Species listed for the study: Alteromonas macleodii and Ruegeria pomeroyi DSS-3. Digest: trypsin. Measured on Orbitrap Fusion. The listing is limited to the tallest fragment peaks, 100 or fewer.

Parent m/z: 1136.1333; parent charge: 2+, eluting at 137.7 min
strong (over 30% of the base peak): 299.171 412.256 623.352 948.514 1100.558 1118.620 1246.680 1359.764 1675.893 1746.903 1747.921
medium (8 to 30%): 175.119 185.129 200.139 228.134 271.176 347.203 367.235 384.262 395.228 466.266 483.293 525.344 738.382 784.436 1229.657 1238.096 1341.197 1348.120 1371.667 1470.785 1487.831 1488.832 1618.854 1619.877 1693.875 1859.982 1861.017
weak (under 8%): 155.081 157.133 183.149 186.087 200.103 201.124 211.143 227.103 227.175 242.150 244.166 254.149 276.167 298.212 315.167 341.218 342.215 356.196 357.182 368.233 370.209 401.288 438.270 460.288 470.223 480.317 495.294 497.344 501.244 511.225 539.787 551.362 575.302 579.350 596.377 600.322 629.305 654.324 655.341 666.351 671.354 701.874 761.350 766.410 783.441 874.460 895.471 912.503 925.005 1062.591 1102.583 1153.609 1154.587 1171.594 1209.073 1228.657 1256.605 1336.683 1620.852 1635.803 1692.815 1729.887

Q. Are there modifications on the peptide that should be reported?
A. No, none.

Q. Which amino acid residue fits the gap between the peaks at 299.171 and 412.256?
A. The difference is 113.085, which corresponds to leucine or isoleucine (L/I), residue mass 113.084.

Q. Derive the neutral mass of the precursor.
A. Neutral mass = 2 × (m/z − 1.00728) = 2270.252 Da.

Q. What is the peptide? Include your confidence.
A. IANILAGMQIQGLPIDYIATR, 99%

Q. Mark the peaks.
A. a2 = 157.13; y1 = 175.12; int. LP-CO = 183.15; b2 = 185.13; int. AN = 186.09; int. NI-CO = 200.14; int. LP = 211.14; int. IL = 227.18; int. NI = 228.13; int. QI = 242.15; a3 = 271.18; y2 = 276.17; int. ILA = 298.21; b3 = 299.17; int. NIL = 341.22; y3 = 347.20; int. QIQ = 370.21; a4 = 384.26; b4-NH3 = 395.23; b4 = 412.26; y4 = 460.29; a5 = 497.34; b5 = 525.34; b6-NH3 = 579.35; b6 = 596.38; y5 = 623.35; y6 = 738.38; b8 = 784.44; b9-NH3 = 895.47; b9 = 912.50; y8 = 948.51; y10 = 1118.62; y11-H2O = 1228.66; y11-NH3 = 1229.66; y11 = 1246.68; y12 = 1359.76; y13-NH3 = 1470.79; y13 = 1487.83; y13 M+1 = 1488.83; y14 = 1618.85; y15 = 1675.89; y16-NH3 = 1729.89